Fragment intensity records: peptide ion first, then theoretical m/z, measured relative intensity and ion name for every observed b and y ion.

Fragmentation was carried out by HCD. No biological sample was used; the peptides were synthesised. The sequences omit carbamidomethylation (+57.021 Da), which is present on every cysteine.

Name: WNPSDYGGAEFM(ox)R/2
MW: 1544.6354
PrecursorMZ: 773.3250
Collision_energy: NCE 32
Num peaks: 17
175.119 16 y1
301.130 48 b2
322.154 5 y2
469.223 16 y3
473.708 3 y8(2+)
598.265 14 y4
623.264 94 y11(2+)
669.302 12 y5
680.285 3 y12(2+)
726.324 27 y6
783.345 94 y7
946.409 64 y8
1061.436 40 y9
1148.468 55 y10
1245.521 100 y11
1359.563 3 y12
1371.531 3 b12

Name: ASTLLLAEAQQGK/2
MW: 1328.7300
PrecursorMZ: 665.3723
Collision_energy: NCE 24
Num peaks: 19
147.113 10 y1
159.076 1 b2
204.134 11 y2
260.124 10 b3
332.193 12 y3
373.208 29 b4
460.251 14 y4
486.292 31 b5
531.289 23 y5
586.338 4 y11(2+)
599.376 16 b6
660.331 42 y6
670.413 7 b7
731.368 100 y7
799.456 5 b8
844.452 97 y8
870.493 4 b9
957.536 47 y9
1070.620 9 y10

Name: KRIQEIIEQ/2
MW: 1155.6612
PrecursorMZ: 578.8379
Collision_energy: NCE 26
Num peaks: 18
147.076 60 y1
276.119 27 y2
285.203 2 b2
328.198 1 b5(2+)
384.740 16 b6(2+)
389.203 10 y3
398.287 1 b3
441.282 16 b7(2+)
502.287 2 y4
505.803 51 b8(2+)
526.346 6 b4
631.330 1 y5
655.389 13 b5
768.473 44 b6
872.472 1 y7
881.557 100 b7
1010.599 71 b8
1028.573 3 y8

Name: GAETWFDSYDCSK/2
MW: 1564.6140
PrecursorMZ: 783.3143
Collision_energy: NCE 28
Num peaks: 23
129.066 18 b2
147.113 2 y1
234.145 6 y2
258.108 14 b3
359.156 19 b4
394.175 14 y3
509.202 15 y4
511.200 1 y8(2+)
545.235 8 b5
604.240 3 y9(2+)
654.764 3 y10(2+)
672.266 9 y5
692.304 3 b6
719.285 1 y11(2+)
759.298 29 y6
807.331 1 b7
874.325 52 y7
894.363 1 b8
1021.393 100 y8
1172.453 1 b10
1207.472 41 y9
1308.520 19 y10
1437.563 2 y11

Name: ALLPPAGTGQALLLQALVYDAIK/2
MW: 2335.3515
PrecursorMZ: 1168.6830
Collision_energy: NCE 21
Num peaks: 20
185.128 1 b2
298.213 1 b3
395.265 1 b4
563.355 1 b6
609.324 1 y5
620.377 1 b7
708.393 1 y6
906.504 1 b10
1020.080 100 y20(2+)
1020.572 31 y9
1076.622 9 y21(2+)
1133.656 2 y10
1203.710 1 b13
1246.741 1 y11
1359.825 1 y12
1444.852 1 b15
1615.942 1 y15
1716.990 1 y16
1774.011 1 y17
1942.101 2 y19

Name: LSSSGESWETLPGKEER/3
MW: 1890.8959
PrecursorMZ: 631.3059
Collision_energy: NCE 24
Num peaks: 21
175.119 2 y1
201.123 29 b2
288.155 1 b3
304.162 4 y2
358.190 6 y6(2+)
375.187 1 b4
414.732 1 y7(2+)
465.256 2 y8(2+)
529.777 2 y9(2+)
618.321 1 y5
622.817 7 y10(2+)
666.333 13 y11(2+)
715.373 17 y6
730.854 8 y12(2+)
759.365 24 y13(2+)
802.881 24 y14(2+)
846.397 100 y15(2+)
889.913 54 y16(2+)
929.505 3 y8
1058.548 2 y9
1064.453 1 b10

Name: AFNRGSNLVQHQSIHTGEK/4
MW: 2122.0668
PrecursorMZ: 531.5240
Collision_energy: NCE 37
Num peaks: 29
147.113 41 y1
219.113 10 b2
276.155 9 y2
286.145 6 y5(2+)
333.177 27 y3
374.180 5 b7(2+)
430.722 8 b8(2+)
434.225 59 y4
480.257 6 b9(2+)
489.257 7 b4
518.762 30 y9(2+)
546.278 10 b5
571.283 38 y5
612.815 5 b11(2+)
632.326 8 y11(2+)
633.310 15 b6
635.661 14 y17(3+)
676.845 10 b12(2+)
684.367 8 y6
684.684 14 y18(3+)
720.361 17 b13(2+)
747.353 100 b7
771.400 42 y7
789.405 14 y14(2+)
860.437 47 b8
899.458 31 y8
959.506 15 b9
1036.517 16 y9
1087.564 9 b10

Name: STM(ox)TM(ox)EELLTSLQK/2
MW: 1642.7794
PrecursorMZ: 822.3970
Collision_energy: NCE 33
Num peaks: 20
147.113 35 y1
189.087 20 b2
275.171 42 y2
336.122 12 b3
388.255 33 y3
437.170 14 b4
475.287 76 y4
576.335 100 y5
584.205 5 b5
604.316 5 y10(2+)
689.419 60 y6
713.248 6 b6
728.357 3 y12(2+)
802.503 46 y7
842.291 6 b7
931.546 36 y8
955.375 7 b8
1060.589 48 y9
1207.624 24 y10
1308.672 22 y11

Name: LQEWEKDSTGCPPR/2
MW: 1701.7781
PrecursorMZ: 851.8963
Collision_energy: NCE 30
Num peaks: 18
242.150 67 b2
369.224 70 y3
371.193 68 b3
509.243 24 y9(2+)
557.272 25 b4
586.277 11 y5
666.804 55 y11(2+)
686.314 10 b5
687.324 25 y6
731.325 93 y12(2+)
774.356 63 y7
795.354 29 y13(2+)
889.383 100 y8
929.436 12 b7
1017.478 98 y9
1146.521 71 y10
1332.600 41 y11
1334.568 16 b11

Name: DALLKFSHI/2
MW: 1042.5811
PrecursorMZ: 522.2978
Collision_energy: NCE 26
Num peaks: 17
132.102 86 y1
187.071 34 b2
269.161 15 y2
300.155 88 b3
356.193 10 y3
372.724 17 y6(2+)
413.239 18 b4
429.266 60 y7(2+)
456.751 100 b8(2+)
464.784 33 y8(2+)
503.261 37 y4
631.356 85 y5
688.403 6 b6
744.440 90 y6
775.435 16 b7
857.524 22 y7
912.494 90 b8

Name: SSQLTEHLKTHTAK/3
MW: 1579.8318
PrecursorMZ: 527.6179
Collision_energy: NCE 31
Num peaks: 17
147.113 9 y1
175.071 19 b2
218.150 3 y2
303.130 5 b3
319.198 3 y3
399.745 2 y7(2+)
456.257 2 y4
468.275 20 y8(2+)
532.796 7 y9(2+)
557.304 6 y5
583.320 57 y10(2+)
639.862 100 y11(2+)
685.399 8 y6
703.891 40 y12(2+)
747.407 16 y13(2+)
798.483 11 y7
935.542 3 y8

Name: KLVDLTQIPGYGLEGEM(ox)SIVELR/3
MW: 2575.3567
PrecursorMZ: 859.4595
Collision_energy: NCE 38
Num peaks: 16
175.119 80 y1
242.186 7 b2
288.203 100 y2
341.255 16 b3
417.246 51 y3
456.282 28 b4
516.314 75 y4
569.366 27 b5
629.398 31 y5
716.430 65 y6
798.472 49 b7
863.466 22 y7
911.556 71 b8
992.508 8 y8
1049.530 38 y9
1178.572 23 y10